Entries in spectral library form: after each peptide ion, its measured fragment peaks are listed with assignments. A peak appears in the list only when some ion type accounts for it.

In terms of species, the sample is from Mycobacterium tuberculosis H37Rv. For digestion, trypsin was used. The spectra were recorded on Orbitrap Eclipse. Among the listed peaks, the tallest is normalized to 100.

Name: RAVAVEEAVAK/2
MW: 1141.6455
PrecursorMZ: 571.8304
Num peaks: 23
129.102 45 y1-H2O
130.086 33 y1-NH3
147.113 49 y1
200.139 9 y2-H2O
201.123 3 y2-NH3
218.150 50 y2
259.093 4 internal-EE
313.687 7 b6++
317.220 6 y3
378.207 18 b7++
388.255 8 y4
398.252 6 b4
413.725 14 b8++
497.320 13 b5
517.303 5 y5
626.363 21 b6
727.411 6 a7
738.380 6 b7-NH3
755.406 62 b7
798.450 13 a8
826.444 100 b8
897.516 41 y9-H2O
925.510 48 b9
Probability correct: 0.99

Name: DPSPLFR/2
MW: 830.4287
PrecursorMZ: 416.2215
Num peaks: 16
120.081 10 immonium F
158.092 10 y1-NH3
175.119 43 y1
185.092 43 a2
195.076 5 b2-H2O
213.087 19 b2
266.666 24 y4++
282.109 13 b3-H2O
300.119 9 b3
301.177 7 y5-H2O++
305.163 10 y2-NH3
322.187 26 y2
435.271 25 y3
515.297 13 y4-NH3
532.324 100 y4
619.355 63 y5
Probability correct: 0.99

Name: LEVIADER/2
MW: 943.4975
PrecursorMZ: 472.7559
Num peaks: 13
157.109 4 y1-H2O
158.092 7 y1-NH3
175.119 65 y1
215.139 72 a2
243.134 84 b2
302.161 5 y5++
304.162 100 y2
342.202 10 b3
419.190 9 y3
490.227 39 y4
603.311 58 y5
702.378 98 y6
831.424 22 y7
Probability correct: 0.99